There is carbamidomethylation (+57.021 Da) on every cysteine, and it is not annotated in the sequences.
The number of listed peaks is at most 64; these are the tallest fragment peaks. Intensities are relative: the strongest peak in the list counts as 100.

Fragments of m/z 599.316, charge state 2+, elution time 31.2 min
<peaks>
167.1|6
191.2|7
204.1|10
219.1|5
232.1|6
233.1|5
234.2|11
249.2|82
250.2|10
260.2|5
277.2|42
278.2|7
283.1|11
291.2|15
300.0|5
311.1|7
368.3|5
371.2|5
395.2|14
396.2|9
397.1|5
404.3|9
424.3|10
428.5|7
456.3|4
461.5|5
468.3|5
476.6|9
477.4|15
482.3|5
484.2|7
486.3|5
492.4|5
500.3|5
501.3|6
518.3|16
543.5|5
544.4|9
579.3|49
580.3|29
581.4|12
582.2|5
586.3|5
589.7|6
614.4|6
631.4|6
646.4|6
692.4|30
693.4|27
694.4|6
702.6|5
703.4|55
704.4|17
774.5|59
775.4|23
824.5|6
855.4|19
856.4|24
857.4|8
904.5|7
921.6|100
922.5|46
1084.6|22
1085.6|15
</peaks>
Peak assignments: 204.1 = y2, 249.2 = a2, 277.2 = b2, 291.2 = y3, 404.3 = y4, 424.3 = b3, 477.4 = b4-18, 500.3 = y5-18, 501.3 = y5-17, 518.3 = y5, 646.4 = y6, 703.4 = y7, 704.4 = y7+i, 774.5 = y8, 775.4 = y8+i, 904.5 = y9-17, 921.6 = y9, 922.5 = y9+i, 1084.6 = y10, 1085.6 = y10+i
Best match: IYFAGQNISGK
Confidence in the match: 99%
Runners-up: -
Mods: none; Elemental formula: C55H84N14O16; Theoretical neutral mass: 1196.6190 Da; Bonds covered: 9 of 10; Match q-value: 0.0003; Precursor neutral mass: 1196.617 Da

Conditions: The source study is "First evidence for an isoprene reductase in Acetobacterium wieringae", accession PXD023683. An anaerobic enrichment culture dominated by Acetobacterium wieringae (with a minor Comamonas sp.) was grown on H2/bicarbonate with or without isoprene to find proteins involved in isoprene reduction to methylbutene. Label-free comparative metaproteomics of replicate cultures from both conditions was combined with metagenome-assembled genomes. Experimental condition: organism: enrichment culture (Acetobacterium wieringae and Comamonas sp.); material: cells; medium: H2/bicarbonate minimal medium; treatment: isoprene; time: 10 days. Digested with trypsin. Data were collected with HCD fragmentation on Orbitrap Fusion Lumos. Low-resolution MS/MS; allow 0.5 m/z on fragment masses.